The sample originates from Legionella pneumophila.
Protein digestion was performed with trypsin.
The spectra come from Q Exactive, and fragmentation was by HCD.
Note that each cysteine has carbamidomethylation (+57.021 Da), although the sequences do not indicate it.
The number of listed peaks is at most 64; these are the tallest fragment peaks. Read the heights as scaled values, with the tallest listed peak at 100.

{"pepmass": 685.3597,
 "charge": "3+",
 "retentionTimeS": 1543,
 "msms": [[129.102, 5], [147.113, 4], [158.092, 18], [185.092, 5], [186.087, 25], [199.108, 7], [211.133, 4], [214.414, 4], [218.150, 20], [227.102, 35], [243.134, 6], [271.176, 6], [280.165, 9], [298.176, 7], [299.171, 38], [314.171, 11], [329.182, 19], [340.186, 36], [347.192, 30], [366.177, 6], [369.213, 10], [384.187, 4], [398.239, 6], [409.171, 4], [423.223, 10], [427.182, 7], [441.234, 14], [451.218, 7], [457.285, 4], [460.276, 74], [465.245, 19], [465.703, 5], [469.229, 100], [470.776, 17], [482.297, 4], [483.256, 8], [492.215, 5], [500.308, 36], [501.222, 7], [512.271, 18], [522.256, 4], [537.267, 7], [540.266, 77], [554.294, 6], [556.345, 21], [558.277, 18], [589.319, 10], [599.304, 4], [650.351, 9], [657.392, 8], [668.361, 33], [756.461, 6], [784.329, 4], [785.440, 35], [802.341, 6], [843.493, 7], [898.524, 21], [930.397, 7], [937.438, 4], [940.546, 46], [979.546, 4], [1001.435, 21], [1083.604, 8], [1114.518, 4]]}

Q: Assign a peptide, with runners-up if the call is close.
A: TDHTM[Oxidation]TVQAIPSVTPGIAAK
Chance of being right: 99%

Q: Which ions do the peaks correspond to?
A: 129.102 is y1-H2O+; 147.113 is y1+; 218.150 is y2+; 271.176 is y3-H2O+; 465.703 is b8++; 470.776 is y10++; 492.215 is b9-H2O++; 501.222 is b9++; 556.345 is y6+; 657.392 is y7+; 756.461 is y8+; 784.329 is b7-H2O+; 802.341 is b7+; 843.493 is y9+; 930.397 is b8+; 937.438 is b9-CH4SO+; 940.546 is y10+; 1001.435 is b9+; 1114.518 is b10+

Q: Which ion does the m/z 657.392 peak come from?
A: That peak, m/z 657.392, is y7+: the last 7 residues (TPGIAAK), charge 1+.